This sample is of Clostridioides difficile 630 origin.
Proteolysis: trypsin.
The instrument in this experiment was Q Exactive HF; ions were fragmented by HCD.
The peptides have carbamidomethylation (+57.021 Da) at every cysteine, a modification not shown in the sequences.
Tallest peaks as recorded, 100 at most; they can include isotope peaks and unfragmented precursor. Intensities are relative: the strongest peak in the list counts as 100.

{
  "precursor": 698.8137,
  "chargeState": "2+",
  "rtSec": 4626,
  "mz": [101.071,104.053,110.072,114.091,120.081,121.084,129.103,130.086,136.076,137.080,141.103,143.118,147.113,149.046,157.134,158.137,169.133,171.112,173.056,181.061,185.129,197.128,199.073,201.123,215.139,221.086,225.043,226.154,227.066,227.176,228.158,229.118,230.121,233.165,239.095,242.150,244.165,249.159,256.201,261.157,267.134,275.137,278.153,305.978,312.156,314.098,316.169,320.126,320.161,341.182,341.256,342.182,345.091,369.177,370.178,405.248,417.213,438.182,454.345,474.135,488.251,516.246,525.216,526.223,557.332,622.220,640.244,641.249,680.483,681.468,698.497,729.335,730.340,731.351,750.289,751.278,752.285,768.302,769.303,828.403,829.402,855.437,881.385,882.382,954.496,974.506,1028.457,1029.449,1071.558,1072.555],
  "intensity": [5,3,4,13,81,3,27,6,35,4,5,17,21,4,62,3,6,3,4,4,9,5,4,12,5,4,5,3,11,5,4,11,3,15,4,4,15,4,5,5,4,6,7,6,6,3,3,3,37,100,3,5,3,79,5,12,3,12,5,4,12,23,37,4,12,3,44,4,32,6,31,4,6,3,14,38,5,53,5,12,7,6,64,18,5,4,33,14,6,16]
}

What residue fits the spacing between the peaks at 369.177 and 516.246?
The distance between the peaks is 147.069, which fits the residue mass of phenylalanine (F), 147.068.

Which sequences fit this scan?
[Gln->pyro-Glu]-QSGLFLQDSCMK (almost certain)

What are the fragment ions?
mz,ion
147.113,y1
278.153,y2
438.182,y3
525.216,y4
640.244,y5
768.302,y6
881.385,y7
1028.457,y8
199.073,b2
369.177,b4
516.246,b5
129.103,y1-H2O
130.086,y1-NH3
750.289,y6-H2O
751.278,y6-NH3
181.061,b2-H2O
341.182,a4
488.251,a5
143.118,int(GL-CO)
171.112,int(GL)
242.150,int(LQ)
101.071,Q immonium
104.053,M immonium
120.081,F immonium
121.084,F immonium 13C
342.182,a4 13C
370.178,b4 13C
526.223,y4 13C
641.249,y5 13C
752.285,y6-NH3 13C
769.303,y6 13C
882.382,y7 13C

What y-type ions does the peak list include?
y1, y2, y3, y4, y5, y6, y7 and y8.

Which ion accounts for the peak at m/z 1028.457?
The signal at m/z 1028.457 is annotated y8: the last 8 residues (FLQDSCMK), charge 1+.